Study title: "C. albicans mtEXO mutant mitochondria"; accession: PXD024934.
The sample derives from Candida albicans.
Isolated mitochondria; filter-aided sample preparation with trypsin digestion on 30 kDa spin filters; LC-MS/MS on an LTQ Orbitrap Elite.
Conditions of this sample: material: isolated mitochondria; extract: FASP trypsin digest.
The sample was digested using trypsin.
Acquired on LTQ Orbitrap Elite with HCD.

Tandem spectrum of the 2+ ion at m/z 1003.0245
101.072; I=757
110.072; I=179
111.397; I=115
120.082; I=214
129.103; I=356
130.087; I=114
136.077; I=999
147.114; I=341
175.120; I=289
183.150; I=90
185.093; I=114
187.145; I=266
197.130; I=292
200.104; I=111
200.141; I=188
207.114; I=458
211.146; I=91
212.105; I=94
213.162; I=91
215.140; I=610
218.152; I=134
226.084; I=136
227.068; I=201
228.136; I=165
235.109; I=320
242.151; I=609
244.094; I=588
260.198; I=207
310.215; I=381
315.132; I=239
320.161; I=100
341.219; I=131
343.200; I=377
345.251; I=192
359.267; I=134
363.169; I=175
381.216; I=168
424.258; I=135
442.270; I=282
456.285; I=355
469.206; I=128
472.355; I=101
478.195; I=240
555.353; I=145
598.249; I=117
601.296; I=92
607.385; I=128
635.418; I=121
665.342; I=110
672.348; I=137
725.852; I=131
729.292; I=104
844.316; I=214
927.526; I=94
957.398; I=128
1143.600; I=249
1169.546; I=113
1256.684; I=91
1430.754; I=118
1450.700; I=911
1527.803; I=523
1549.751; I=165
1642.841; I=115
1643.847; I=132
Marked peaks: 147.11 -> y1 +K; 218.15 -> y2 +A; 381.22 -> y3 +Y; 607.39 -> y5 +LL; 1450.70 -> y12; 725.85 -> y12++; 215.14 -> b2 +IT; 456.29 -> b4 +LQ; 555.35 -> b5 +V; 129.10 -> y1-H2O; 130.09 -> y1-NH3; 200.14 -> y2-H2O; 197.13 -> b2-H2O; 310.22 -> b3-H2O; 187.15 -> a2; 341.22 -> LQV internal; 343.20 -> TLQ internal; 442.27 -> TLQV internal; 469.21 -> PNQE internal; 598.25 -> PNQEE internal; 729.29 -> PNQEEM internal; 101.07 -> imm. Q; 136.08 -> imm. Y
Match: ITLQVPNQEEMDLLYAK - high, 90%
Modifications: none
Explained intensity: 49%
Backbone bonds with an ion: 7 of 16
Source protein: peptidyl-tRNA hydrolase (CAALFM_CR01570WA, Q5A9C1)
Location: 135-151
Taxon: Candida albicans
Neutral mass: 2004.034 Da
Residues whose order the peaks leave open: I1-T2, L3-Q4, P6-D12